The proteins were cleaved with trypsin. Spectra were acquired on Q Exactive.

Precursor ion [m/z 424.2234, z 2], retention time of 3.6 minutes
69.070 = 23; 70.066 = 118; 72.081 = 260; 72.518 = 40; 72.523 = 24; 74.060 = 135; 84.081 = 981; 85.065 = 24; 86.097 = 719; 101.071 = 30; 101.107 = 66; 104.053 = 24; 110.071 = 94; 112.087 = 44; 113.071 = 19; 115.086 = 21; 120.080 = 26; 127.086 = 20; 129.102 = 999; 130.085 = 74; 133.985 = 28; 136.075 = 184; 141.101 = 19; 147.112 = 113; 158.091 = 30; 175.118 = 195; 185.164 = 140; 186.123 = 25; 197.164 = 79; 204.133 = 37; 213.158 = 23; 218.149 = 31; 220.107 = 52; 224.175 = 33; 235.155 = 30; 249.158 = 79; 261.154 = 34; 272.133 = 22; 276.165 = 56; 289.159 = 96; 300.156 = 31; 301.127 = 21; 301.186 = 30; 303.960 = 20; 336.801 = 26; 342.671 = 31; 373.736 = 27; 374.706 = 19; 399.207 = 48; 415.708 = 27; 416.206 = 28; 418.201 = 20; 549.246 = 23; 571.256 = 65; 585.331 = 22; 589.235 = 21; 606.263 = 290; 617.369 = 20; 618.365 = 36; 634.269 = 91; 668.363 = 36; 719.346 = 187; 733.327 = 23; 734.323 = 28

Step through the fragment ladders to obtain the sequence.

The 2+ precursor ion, m/z 424.2234, has neutral mass 846.432 Da.

The y-ion series, read from the C-terminus, with a start of 19.018 (water plus a proton):
y1 175.118: +156.100 = R
y2 289.159: +114.041 = N
y3 418.201: +129.042 = E
y4 549.246: +131.045 = M
y5 606.263: +57.017 = G
y6 719.346: +113.083 = L/I
Going from the last y ion to the whole peptide (MH+): 128.09 = K

The peptide KLGMENR is the match, with a theoretical mass of 846.438 Da. Telling L from I takes more than these masses.

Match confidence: very strong
Identified fragments: 84.081 [immonium K-NH3] | 86.097 [immonium L/I] | 101.107 [a(1)] | 104.053 [immonium M] | 112.087 [immonium R-NH3] | 158.091 [y(1)-NH3] | 175.118 [y(1)] | 224.175 [b(2)-H2O] | 272.133 [y(2)-NH3] | 289.159 [y(2)] | 415.708 [precursor-NH3++] | 416.206 [precursor-NH3++ isotope] | 418.201 [y(3)] | 549.246 [y(4)] | 589.235 [y(5)-NH3] | 606.263 [y(5)] | 719.346 [y(6)]